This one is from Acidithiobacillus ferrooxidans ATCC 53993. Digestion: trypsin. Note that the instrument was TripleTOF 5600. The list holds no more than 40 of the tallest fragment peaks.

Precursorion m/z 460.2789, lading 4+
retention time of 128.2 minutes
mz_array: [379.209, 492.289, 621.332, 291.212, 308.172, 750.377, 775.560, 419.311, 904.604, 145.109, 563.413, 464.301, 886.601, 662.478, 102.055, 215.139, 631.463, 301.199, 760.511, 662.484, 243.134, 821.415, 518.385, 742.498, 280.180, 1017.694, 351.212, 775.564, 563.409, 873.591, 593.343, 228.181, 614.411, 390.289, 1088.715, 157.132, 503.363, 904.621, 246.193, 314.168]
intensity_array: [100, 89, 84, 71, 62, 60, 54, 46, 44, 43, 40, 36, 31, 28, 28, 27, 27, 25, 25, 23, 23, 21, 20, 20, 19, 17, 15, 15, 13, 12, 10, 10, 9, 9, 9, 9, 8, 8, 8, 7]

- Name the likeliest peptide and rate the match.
  (itraq4)-YAIEEALELVK(itraq4)K(itraq4)
Confidence: 99%

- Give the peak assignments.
  y1 = 291.212, y2 = 563.413, y3 = 662.478, y4 = 775.564, y5 = 904.604, y6 = 1017.694, y7 = 1088.715, b1 = 308.172, b2 = 379.209, b3 = 492.289, b4 = 621.332, b5 = 750.377, b6 = 821.415, y5-18 = 886.601, a1 = 280.180, a2 = 351.212, a3 = 464.301, a4 = 593.343, int IE-28 = 215.139, int IE = 243.134, int AIE = 314.168, immonium E = 102.055, tag ion = 145.109

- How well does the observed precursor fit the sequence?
  The calculated m/z comes out at 460.2804, for an error of -3.3 ppm.

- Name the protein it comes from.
  Large ribosomal subunit protein uL1 (rplA, B5ELW9), residues 21 to 32.

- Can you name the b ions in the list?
  b1, b2, b3, b4, b5 and b6.

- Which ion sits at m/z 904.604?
  The peak at m/z 904.604 comes from y5, that is, the last 5 residues (ELVKK), charge 1+.